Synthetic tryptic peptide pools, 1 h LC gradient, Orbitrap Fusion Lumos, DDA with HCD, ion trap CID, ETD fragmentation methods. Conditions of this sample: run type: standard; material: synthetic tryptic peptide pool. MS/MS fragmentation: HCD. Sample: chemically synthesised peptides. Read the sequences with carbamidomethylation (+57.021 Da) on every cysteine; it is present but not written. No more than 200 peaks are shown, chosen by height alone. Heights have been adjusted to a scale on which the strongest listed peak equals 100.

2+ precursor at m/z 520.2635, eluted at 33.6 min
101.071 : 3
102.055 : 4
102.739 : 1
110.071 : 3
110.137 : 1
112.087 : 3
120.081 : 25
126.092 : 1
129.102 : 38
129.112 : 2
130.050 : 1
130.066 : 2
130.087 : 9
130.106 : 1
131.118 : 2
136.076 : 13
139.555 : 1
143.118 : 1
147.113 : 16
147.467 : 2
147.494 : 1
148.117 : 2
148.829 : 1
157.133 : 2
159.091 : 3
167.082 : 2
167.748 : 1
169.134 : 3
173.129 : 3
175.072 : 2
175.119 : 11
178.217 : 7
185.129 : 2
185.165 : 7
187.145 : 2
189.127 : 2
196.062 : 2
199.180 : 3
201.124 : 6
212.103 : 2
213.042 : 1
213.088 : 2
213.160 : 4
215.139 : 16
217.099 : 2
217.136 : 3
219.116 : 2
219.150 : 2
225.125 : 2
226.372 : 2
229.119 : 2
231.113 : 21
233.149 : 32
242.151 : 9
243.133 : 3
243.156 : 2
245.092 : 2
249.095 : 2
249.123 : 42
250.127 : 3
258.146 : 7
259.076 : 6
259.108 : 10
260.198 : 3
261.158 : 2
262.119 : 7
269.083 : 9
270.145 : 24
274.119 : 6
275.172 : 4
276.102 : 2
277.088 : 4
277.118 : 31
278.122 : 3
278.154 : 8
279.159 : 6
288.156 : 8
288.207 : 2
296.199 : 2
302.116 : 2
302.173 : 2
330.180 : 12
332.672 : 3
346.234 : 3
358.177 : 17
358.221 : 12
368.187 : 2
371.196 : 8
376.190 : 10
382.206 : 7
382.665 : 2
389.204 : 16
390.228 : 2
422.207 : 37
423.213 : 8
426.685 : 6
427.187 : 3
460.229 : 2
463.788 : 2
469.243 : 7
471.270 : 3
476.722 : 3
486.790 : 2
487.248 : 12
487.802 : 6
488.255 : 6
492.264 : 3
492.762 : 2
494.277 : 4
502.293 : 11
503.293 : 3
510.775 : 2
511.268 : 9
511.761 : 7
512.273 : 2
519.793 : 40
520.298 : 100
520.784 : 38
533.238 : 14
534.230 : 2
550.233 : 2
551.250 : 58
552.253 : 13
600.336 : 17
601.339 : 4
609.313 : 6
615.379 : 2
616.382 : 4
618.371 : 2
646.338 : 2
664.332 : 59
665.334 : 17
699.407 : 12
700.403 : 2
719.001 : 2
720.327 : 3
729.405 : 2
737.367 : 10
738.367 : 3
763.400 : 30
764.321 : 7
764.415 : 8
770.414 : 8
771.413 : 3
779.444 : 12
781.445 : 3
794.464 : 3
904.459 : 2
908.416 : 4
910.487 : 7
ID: EFVLEM[Oxidation]QK
Reliability: good, 90%
Modifications: oxidation on M6
Calculated mass: 1038.5056 Da
Precursor error: +6.6 ppm
Explained intensity: 45%
Stretches of unproven order: none
Labelled peaks:
  101.071 imm. Q
  102.055 a1
  120.081 imm. F
  129.102 y1-H2O
  130.087 y1-NH3
  147.113 y1
  148.117 y1 13C
  185.165 internal-VL-CO
  213.160 internal-VL
  215.139 internal-LE-CO
  225.125 internal-LE-H2O
  243.133 internal-LE
  249.123 a2
  250.127 a2 13C
  258.146 y2-NH3
  259.076 internal-EM[Oxidation]-H2O
  259.108 b2-H2O
  275.172 y2
  276.102 internal-M[Oxidation]Q
  277.088 internal-EM[Oxidation]
  277.118 b2
  278.122 b2 13C
  332.672 y5++
  358.177 b3-H2O
  376.190 b3
  382.206 y6++
  422.207 y3
  423.213 y3 13C
  471.270 b4-H2O
  533.238 y4-H2O
  534.230 y4-NH3
  551.250 y4
  552.253 y4 13C
  600.336 y5-CH4SO
  601.339 y5-CH4SO 13C
  664.332 y5
  665.334 y5 13C
  699.407 y6-CH4SO
  763.400 y6
  910.487 y7